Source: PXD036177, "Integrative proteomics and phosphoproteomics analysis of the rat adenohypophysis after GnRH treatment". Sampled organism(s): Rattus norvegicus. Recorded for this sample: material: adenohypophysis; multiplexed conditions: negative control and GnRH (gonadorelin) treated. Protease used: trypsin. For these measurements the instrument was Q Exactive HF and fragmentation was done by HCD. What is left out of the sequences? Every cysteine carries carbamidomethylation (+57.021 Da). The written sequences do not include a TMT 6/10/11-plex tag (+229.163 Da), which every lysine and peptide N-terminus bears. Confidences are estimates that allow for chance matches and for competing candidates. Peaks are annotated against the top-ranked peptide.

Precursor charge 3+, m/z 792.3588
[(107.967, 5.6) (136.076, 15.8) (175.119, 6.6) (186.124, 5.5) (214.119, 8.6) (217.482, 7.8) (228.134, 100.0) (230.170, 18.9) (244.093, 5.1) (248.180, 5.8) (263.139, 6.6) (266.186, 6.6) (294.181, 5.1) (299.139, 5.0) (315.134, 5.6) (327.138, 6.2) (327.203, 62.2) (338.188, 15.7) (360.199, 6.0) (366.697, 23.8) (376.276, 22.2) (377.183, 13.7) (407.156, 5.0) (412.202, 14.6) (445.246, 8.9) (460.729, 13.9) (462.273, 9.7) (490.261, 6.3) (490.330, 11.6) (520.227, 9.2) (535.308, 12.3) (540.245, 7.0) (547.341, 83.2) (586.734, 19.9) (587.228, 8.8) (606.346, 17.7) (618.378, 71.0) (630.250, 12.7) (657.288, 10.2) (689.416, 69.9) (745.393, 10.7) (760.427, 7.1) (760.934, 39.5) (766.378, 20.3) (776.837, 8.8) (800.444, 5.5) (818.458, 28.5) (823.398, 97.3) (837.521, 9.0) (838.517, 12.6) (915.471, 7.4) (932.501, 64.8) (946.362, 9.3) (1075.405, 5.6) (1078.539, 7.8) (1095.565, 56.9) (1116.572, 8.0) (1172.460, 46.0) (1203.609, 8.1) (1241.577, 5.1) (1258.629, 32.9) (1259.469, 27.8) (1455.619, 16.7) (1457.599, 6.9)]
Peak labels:
175.12 → y1 +R
360.20 → y3 +GQ
520.23 → y4 +C
657.29 → y5 +H
946.36 → y7 +CE
1075.41 → y8 +E
1172.46 → y9 +P
586.73 → y9++
630.25 → y10++ +S
1455.62 → y12 +PV
776.84 → y13++ +P
535.31 → b3 +FSA
606.35 → b4 +A
766.38 → b5 +C
823.40 → b6 +G
1116.57 → b9 +PPV
1203.61 → b10 +S
294.18 → int. PPV
230.17 → intact tag
Best candidate: FSAACGPPVSPECEHCGQR
Conf.: confident
Theoretical neutral mass: 2374.0456 Da
Explained intensity: 26%
Bond coverage: 13 of 18
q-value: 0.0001
Protein: tRNA (guanine(26)-N(2))-dimethyltransferase (Trmt1, A0A140UHW6)
Taxon: Rattus norvegicus
Precursor neutral mass: 2374.055 Da
Order not shown by the fragments: F1-A3, P8-V9, C13-E14, G17-Q18